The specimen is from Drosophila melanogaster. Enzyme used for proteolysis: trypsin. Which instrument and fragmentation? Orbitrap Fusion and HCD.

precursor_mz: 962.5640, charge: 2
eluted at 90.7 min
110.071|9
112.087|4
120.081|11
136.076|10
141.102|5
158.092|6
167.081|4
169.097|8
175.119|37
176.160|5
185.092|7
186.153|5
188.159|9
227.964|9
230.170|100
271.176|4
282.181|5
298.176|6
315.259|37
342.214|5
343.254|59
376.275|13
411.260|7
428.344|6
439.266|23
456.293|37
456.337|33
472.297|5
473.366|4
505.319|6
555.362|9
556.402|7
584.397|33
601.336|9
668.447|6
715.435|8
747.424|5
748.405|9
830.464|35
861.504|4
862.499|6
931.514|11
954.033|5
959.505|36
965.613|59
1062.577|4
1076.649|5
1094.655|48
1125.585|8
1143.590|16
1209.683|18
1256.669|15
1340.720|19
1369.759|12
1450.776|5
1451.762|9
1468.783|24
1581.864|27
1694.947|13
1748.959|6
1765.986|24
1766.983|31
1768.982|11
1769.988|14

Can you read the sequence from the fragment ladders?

Since the precursor at m/z 962.5640 has charge 2+, its neutral mass is 1923.113 Da.

Start at 19.018 (water plus a proton) and follow the y series from the C-terminus:
y1 175.119: +156.101 = R
y 456.293: +281.174 = residues not identified by this step
y 555.362: +99.069 = V
y 668.447: +113.085 = L/I
y 965.613: +297.166 = residues not identified by this step
y 1094.655: +129.042 = E
y 1209.683: +115.028 = D
y 1340.720: +131.037 = M
y 1468.783: +128.063 = Q
y 1581.864: +113.081 = L/I
Between the last y ion and the whole peptide (MH+): 342.26 = L/I with the terminal +229.16

b ladder from the N-terminus, baseline proton = 1.007:
b1 343.254: +342.247 = L/I with the terminal +229.16
b2 456.337: +113.083 = L/I
b3 584.397: +128.060 = Q
b4 715.435: +131.038 = M
b5 830.464: +115.029 = D
b6 959.505: +129.041 = E
b8 1143.590: +184.085 = possibly P + S
b9 1256.669: +113.079 = L/I
b10 1369.759: +113.090 = L/I

So far the sequence reads [TMT6plex]-LLQMDE[184.085 Da]LLV[281.174 Da]R, with masses in place of the unread parts. L stands for leucine or isoleucine, which have the same mass.

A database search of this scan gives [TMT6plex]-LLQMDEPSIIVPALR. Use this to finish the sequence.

184.085: PS, 184.085 by calculation
281.174: PAL, 281.174 by calculation
Total: 1923.107 Da calculated, 1923.113 Da from the precursor.

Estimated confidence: very strong, 99%
Peak identities: imm. R-NH3 112.087; PA-CO internal 141.102; y1-NH3 158.092; PS-H2O internal 167.081; PA internal 169.097; y1 175.119; PS internal 185.092; whole tag 230.170; y2-NH3 271.176; PAL internal 282.181; PSI internal 298.176; a1 315.259; y3-NH3 342.214; b1 343.254; PSII internal 411.260; a2 428.344; y4-NH3 439.266; y4 456.293; b2 456.337; y5 555.362; a3 556.402; b3 584.397; y6 668.447; b4 715.435; b5 830.464; a6 931.514; b6 959.505; y9 965.613; y10-H2O 1076.649; y10 1094.655; b8-H2O 1125.585; b8 1143.590; y11 1209.683; b9 1256.669; y12 1340.720; b10 1369.759; y13-H2O 1450.776; y13-NH3 1451.762; y13 1468.783; y14 1581.864